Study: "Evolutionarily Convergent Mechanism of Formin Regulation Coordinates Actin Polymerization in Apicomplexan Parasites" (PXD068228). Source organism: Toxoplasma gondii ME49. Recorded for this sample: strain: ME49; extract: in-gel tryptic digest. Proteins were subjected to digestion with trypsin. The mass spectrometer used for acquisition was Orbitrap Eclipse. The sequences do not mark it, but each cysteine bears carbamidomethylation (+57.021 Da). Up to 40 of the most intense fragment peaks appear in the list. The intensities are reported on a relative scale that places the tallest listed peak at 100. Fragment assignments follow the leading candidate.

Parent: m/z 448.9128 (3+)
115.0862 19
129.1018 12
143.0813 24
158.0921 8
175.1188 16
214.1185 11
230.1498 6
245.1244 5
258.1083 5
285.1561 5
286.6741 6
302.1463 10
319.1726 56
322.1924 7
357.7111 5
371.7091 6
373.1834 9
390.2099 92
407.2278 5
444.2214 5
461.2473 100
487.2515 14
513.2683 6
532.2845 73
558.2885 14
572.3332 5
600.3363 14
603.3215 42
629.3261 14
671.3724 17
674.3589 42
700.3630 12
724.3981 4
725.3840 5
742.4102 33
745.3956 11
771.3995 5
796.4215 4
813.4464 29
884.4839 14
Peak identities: y1 +R = 175.1188 | y3 +GS = 319.1726 | y4 +A = 390.2099 | y5 +A = 461.2473 | y6 +A = 532.2845 | y7 +A = 603.3215 | y8 +A = 674.3589 | y9 +A = 745.3956 | y12++ +EQI = 558.2885 | b2 +TK = 230.1498 | b4 +EQ = 487.2515 | b5 +I = 600.3363 | b6 +A = 671.3724 | b7 +A = 742.4102 | b7++ = 371.7091 | b8 +A = 813.4464 | b8++ = 407.2278 | b9 +A = 884.4839 | y1-NH3 = 158.0921 | y2-NH3 = 245.1244 | y3-NH3 = 302.1463 | y4-NH3 = 373.1834 | y5-NH3 = 444.2214 | b7-H2O = 724.3981 | b7-NH3 = 725.3840 | b8-NH3 = 796.4215 | internal AA-CO = 115.0862 | internal AA = 143.0813 | internal AAA = 214.1185 | internal EQ = 258.1083 | internal AAAA = 285.1561
Suggested sequence: TKEQIAAAAAAGSR
Probability correct: 95%
Modifications: none
Chemical formula: C55H97N19O20
Mass error: +0.6 ppm
Share of listed intensity explained: 91%
Bonds covered: 10 of 13
Species: Toxoplasma gondii
Order taken from the database: T1-K2, E3-Q4, G12-S13